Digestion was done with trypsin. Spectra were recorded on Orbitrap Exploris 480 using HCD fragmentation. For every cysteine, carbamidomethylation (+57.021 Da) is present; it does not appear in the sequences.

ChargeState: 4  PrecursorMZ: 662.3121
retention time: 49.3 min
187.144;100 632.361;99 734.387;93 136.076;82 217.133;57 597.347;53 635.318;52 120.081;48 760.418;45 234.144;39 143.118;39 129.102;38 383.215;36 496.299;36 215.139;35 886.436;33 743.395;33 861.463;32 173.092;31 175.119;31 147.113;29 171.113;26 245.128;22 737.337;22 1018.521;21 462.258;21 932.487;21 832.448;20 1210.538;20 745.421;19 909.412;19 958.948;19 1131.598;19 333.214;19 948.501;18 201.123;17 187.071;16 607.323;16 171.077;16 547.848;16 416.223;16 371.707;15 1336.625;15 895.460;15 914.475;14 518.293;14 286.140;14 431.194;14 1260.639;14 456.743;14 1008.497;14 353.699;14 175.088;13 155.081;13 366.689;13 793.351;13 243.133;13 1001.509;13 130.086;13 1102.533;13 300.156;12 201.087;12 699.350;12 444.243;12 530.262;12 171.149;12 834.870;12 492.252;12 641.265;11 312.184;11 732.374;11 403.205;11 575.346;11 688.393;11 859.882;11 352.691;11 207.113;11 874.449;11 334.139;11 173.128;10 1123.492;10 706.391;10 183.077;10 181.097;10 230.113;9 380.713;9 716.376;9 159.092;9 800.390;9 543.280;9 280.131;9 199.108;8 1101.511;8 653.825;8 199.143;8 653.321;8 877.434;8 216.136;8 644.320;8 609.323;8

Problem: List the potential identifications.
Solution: EAPFGEVVVNMHGESSDTYTLAHR
Probability: 99%

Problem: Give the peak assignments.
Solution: 120.081 -> immonium F; 136.076 -> immonium Y; 173.092 -> a2; 175.119 -> y1; 183.077 -> b2-H2O; 201.087 -> b2; 280.131 -> b3-H2O; 286.140 -> GEV internal; 334.139 -> FGE internal; 371.707 -> y6-H2O(2+); 380.713 -> y6(2+); 383.215 -> y3; 431.194 -> PFGE internal; 496.299 -> y4; 530.262 -> PFGEV internal; 597.347 -> y5; 737.337 -> y13(2+); 743.395 -> y6-NH3; 760.418 -> y6; 859.882 -> y15(2+); 861.463 -> y7; 909.412 -> y16(2+); 958.948 -> y17(2+); 1008.497 -> y18(2+); 1101.511 -> y20(2+); 1123.492 -> b21-H2O(2+); 1336.625 -> y12

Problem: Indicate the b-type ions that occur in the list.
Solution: b2.

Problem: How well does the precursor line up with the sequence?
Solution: From the calculated m/z, 662.3118, an error of +0.5 ppm follows.

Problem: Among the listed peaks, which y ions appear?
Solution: y1, y3, y4, y5, y6, y7, y12, y13, y15, y16, y17, y18 and y20.

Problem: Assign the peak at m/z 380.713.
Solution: Ion y6(2+) is the peak at m/z 380.713: the last 6 residues (YTLAHR), charge 2+.